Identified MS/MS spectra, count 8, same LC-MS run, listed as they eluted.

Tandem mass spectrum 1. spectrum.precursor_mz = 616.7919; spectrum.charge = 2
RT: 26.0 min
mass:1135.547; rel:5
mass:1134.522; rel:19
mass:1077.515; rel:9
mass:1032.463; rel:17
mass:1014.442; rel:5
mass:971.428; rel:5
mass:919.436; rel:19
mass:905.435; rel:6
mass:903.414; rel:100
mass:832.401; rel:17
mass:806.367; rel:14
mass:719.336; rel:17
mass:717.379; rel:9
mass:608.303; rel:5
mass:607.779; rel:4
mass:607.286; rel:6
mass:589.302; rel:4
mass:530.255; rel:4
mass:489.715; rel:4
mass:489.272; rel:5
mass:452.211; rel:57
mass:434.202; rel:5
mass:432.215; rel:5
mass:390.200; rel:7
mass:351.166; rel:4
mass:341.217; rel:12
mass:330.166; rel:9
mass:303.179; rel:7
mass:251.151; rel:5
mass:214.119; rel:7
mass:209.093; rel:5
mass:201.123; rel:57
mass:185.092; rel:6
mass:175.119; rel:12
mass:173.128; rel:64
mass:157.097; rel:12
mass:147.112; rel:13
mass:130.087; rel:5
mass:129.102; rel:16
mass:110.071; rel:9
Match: SLEPSTGEEQR
Estimated confidence: 0.99
Mods: none; Chemical formula: C49H81N15O22; Monoisotopic mass: 1231.5681 Da; Intensity explained: 64%; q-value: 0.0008; Protein: tRNA methyltransferase 10 homolog C (Trmt10c, Q5U2R4); Neutral mass: 1231.569 Da
Ion assignments:
- y1, 175.12
- y2, 303.18
- y3, 432.22
- y6, 719.34
- y7, 806.37
- y8, 903.41
- y8^2, 452.21
- y9, 1032.46
- b2, 201.12
- b3, 330.17
- y6-18^2, 351.17
- y9-18, 1014.44
- a2, 173.13
- prec-18^2, 607.78
- internal PS, 185.09
Further peaks fit a co-eluting peptide: VGGTSDVEVNEK/2 at m/z 617.30, with y1 147.11, b2 157.10, b3 214.12, y3 390.20, y6 717.38, y7 832.40, y8 919.44, y11 1134.52

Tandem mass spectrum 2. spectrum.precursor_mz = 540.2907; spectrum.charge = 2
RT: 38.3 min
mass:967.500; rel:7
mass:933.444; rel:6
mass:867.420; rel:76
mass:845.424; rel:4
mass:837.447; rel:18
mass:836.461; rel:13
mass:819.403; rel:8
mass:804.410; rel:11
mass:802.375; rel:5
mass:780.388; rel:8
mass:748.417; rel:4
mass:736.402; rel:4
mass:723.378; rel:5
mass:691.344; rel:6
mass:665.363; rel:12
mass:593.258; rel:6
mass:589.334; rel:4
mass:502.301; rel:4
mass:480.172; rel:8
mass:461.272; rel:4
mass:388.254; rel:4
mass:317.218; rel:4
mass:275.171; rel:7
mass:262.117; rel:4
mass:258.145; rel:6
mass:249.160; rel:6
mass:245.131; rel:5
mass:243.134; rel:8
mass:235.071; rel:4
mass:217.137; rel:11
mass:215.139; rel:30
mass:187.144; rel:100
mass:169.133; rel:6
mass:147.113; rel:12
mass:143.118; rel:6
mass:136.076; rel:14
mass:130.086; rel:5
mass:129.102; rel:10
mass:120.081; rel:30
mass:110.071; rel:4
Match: LETFQSQVK
Estimated confidence: 0.95
Mods: none; Chemical formula: C48H78N12O16; Monoisotopic mass: 1078.5659 Da; Intensity explained: 26%; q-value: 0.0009; Protein: DnaJ homolog subfamily C member 10 (Dnajc10, Q498R3); Neutral mass: 1078.567 Da
Ion assignments:
- y1, 147.11
- y4, 461.27
- y5, 589.33
- y6, 736.40
- y7, 837.45
- b2, 243.13
- y1-18, 129.10
- y1-17, 130.09
- a2, 215.14
- F immonium, 120.08
Further peaks fit a co-eluting peptide: FNQNMEGLK/2 at m/z 540.76, with b2 262.12, y3 317.22, y6 691.34, y7 819.40, y8 933.44

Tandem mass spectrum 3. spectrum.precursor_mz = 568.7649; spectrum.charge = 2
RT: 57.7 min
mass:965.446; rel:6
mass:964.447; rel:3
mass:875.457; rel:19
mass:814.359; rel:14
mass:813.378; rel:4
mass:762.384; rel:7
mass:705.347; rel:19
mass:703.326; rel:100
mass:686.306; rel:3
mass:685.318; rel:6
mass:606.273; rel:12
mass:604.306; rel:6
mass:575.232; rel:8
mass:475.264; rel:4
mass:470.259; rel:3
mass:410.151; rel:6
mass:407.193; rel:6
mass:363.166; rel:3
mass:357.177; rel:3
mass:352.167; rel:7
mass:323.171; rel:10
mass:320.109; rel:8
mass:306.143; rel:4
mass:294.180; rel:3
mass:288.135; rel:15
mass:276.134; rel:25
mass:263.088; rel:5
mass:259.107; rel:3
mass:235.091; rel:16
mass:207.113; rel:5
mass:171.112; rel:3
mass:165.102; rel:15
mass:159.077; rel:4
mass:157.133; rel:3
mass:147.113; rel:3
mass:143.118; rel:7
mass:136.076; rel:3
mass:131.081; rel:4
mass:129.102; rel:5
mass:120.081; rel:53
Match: ASFQPPVC(+45.99)NK
Estimated confidence: 0.99
Mods: methylthio (MMTS) blocking on C8; Chemical formula: C49H77N13O14S2; Monoisotopic mass: 1135.5154 Da; Intensity explained: 63%; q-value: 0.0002; Protein: 3-hydroxyanthranilate 3,4-dioxygenase (Haao, P46953); Neutral mass: 1135.515 Da
Ion assignments:
- y1, 147.11
- y3, 410.15
- y5, 606.27
- y6, 703.33
- y6^2, 352.17
- b2, 159.08
- b3, 306.14
- y1-18, 129.10
- y6-17, 686.31
- y7-17, 814.36
- b3-18, 288.14
- a2, 131.08
- internal FQ, 276.13
- internal PPV, 294.18
- internal QPP, 323.17
- internal SFQ, 363.17
- F immonium, 120.08

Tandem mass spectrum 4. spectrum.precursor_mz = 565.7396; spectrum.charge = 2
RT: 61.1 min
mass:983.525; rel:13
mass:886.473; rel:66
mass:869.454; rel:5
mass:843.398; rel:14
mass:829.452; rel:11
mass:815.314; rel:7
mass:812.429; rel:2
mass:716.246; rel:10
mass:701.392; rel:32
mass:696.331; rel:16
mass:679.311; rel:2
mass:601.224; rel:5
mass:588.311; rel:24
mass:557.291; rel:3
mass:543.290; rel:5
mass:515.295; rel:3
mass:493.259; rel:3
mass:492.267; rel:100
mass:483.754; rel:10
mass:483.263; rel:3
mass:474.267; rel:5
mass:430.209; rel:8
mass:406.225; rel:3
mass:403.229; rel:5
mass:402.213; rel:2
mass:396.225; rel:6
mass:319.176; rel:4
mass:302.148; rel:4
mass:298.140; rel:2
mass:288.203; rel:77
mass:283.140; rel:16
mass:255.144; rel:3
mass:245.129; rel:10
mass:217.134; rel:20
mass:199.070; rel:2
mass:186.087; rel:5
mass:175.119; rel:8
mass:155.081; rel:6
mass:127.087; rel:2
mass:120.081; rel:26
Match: ESVVDYC(+45.99)NR
Estimated confidence: 0.90
Mods: methylthio (MMTS) blocking on C7; Chemical formula: C45H71N13O17S2; Monoisotopic mass: 1129.4532 Da; Intensity explained: 6%; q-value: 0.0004; Protein: Translocation protein SEC62 (Sec62, Q7TP42); Neutral mass: 1129.465 Da
Ion assignments:
- y1, 175.12
- y4, 601.22
- y5, 716.25
- y6, 815.31
- b2-18, 199.07
- b3-18, 298.14
Further peaks fit a co-eluting peptide: FPGQLNADLR/2 at m/z 565.80, with b2 245.13, y2 288.20, b3 302.15, y3 403.23, b4 430.21, y4 474.27, b5 543.29, y5 588.31, y6 701.39, y7 829.45, b8 843.40, y8 886.47, y9 983.53

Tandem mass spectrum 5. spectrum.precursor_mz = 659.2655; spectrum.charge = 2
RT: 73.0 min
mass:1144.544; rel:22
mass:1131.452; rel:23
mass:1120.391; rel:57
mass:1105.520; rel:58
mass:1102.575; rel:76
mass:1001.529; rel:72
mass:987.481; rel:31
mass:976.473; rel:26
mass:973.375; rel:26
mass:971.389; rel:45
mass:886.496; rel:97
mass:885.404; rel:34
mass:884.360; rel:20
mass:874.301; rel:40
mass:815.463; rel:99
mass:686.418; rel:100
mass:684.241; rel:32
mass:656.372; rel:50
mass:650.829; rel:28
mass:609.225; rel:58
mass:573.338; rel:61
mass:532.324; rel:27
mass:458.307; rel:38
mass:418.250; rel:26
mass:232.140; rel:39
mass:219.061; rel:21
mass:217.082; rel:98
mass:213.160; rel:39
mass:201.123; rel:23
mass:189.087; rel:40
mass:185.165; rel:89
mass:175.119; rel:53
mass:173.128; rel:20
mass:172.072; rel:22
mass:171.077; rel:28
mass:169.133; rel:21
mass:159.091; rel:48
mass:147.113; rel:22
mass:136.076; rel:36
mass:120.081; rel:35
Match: VPC(+45.99)SSLC(+45.99)ADSSR isolated at M+1
Estimated confidence: 0.90
Mods: methylthio (MMTS) blocking on C3 and methylthio (MMTS) blocking on C7; Chemical formula: C49H85N15O19S4; Monoisotopic mass: 1315.5029 Da; Intensity explained: 16%; Neutral mass: 1316.516 Da (M+1 peak)
Ion assignments:
- y1, 175.12
- y6, 684.24
- y8, 884.36
- y9, 971.39
- y10, 1120.39
- y11^2, 609.23
- a2, 169.13
Further peaks fit a co-eluting peptide: TDTDAELDLIGR/2 at m/z 659.83, with b2 217.08, y2 232.14, y4 458.31, y5 573.34, y6 686.42, y7 815.46, y8 886.50, y9 1001.53, y10 1102.58, b11 1144.54

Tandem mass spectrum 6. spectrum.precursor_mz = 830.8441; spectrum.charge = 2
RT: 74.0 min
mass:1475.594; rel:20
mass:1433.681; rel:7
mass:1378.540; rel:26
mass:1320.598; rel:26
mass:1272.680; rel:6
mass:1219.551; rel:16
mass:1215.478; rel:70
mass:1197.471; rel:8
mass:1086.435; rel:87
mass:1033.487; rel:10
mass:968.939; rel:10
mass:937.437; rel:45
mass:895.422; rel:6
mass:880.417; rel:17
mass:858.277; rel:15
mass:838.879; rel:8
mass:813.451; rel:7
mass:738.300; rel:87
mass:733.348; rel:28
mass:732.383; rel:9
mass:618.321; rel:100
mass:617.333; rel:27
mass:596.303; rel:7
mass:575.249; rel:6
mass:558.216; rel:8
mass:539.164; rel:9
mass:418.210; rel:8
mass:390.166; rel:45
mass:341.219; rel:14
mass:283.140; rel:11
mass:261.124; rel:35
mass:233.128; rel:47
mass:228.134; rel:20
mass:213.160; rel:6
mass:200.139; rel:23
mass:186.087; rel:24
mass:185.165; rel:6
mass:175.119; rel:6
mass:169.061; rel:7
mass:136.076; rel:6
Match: ANPYEC(+45.99)GFDPTSSAR
Estimated confidence: 0.99
Mods: methylthio (MMTS) blocking on C6; Chemical formula: C69H101N19O25S2; Monoisotopic mass: 1659.6657 Da; Intensity explained: 75%; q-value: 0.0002; Neutral mass: 1659.674 Da
Ion assignments:
- y1, 175.12
- y6, 618.32
- y7, 733.35
- y8, 880.42
- y9, 937.44
- y10, 1086.44
- y11, 1215.48
- y12, 1378.54
- y13, 1475.59
- y13^2, 738.30
- b2, 186.09
- b3, 283.14
- b5, 575.25
- y11-18, 1197.47
- b2-17, 169.06
- b5-17, 558.22
- internal PY-28, 233.13
- internal PY, 261.12
- internal PYE, 390.17
- internal PYEC(+45.99), 539.16
- Y immonium, 136.08
Further peaks fit a co-eluting peptide: NLLTGETEADPEMIK/2 at m/z 830.91, with b2 228.13, b3 341.22, y5 617.33, y9 1033.49, y11 1219.55, y12 1320.60, y13 1433.68

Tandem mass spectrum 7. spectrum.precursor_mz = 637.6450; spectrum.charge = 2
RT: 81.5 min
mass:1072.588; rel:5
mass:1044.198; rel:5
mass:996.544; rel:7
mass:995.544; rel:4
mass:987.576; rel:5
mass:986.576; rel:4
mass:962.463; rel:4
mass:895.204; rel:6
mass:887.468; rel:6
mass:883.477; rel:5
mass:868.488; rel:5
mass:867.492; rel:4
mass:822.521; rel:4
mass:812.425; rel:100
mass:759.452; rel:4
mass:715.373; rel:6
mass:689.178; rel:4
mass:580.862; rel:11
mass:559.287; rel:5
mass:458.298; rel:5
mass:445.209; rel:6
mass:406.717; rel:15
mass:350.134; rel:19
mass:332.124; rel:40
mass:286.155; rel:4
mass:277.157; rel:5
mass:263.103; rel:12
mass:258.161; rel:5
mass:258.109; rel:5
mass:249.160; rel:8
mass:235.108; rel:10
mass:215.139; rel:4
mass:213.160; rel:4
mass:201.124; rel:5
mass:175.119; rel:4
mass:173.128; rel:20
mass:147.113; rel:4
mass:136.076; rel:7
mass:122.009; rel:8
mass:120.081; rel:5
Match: ETC(+45.99)GC(+45.99)C(+45.99)DC(+45.99)EK
Estimated confidence: 0.90
Mods: methylthio (MMTS) blocking on C3, methylthio (MMTS) blocking on C5, methylthio (MMTS) blocking on C6 and methylthio (MMTS) blocking on C8; Chemical formula: C42H71N11O18S8; Monoisotopic mass: 1273.2744 Da; Intensity explained: 5%; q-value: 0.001; Protein: Collagen alpha-2(VI) chain (Col6a2, A6JKC0); Neutral mass: 1273.275 Da
Ion assignments:
- y1, 147.11
- y5, 689.18
- y7, 895.20
- y8, 1044.20
Further peaks fit a co-eluting peptide: DFSIPGVSPAER/2 at m/z 637.82, with y1 175.12, b2 263.10, b3 350.13, y5 559.29, y7 715.37, y8 812.43

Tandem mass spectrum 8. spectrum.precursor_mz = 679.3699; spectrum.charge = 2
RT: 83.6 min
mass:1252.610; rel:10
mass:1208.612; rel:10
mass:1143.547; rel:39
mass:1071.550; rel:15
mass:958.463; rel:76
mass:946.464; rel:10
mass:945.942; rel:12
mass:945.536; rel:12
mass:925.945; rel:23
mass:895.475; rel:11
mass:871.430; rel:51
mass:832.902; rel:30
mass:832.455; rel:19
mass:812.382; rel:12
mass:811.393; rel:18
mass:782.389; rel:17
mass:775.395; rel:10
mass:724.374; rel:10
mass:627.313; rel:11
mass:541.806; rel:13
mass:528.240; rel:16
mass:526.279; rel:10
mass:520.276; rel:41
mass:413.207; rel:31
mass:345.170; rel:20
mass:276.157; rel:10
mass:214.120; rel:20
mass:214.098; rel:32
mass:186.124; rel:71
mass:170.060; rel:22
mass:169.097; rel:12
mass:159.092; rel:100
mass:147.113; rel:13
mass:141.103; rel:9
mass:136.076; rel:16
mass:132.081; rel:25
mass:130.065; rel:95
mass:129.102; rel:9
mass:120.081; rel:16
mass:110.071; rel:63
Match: GAFHIWIGLTDK
Estimated confidence: 0.90
Mods: none; Chemical formula: C65H96N16O16; Monoisotopic mass: 1356.7190 Da; Intensity explained: 26%; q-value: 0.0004; Protein: Asialoglycoprotein receptor 2 (Asgr2, P08290); Neutral mass: 1356.725 Da
Ion assignments:
- y1, 147.11
- y7, 832.46
- y8, 945.54
- y9^2, 541.81
- b5, 526.28
- y1-18, 129.10
- y3-18, 345.17
- H immonium, 110.07
- F immonium, 120.08
- W immonium, 159.09
Further peaks fit a co-eluting peptide: WWDNLNHLSPFVDHEK/3 at m/z 679.66, with y2 276.16, y4 528.24, y5 627.31, y7 871.43, y8 958.46, y9 1071.55, y10 1208.61

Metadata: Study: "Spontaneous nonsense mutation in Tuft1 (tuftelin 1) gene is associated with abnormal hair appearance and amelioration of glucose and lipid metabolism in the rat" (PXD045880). Species sampled: Rattus norvegicus. Conditions of this sample: strain: BXH6 recombinant inbred; material: liver; genotype: wild type. Proteins were cut into peptides with trypsin. Fragmentation was carried out by HCD, with Orbitrap Exploris 480 as the instrument.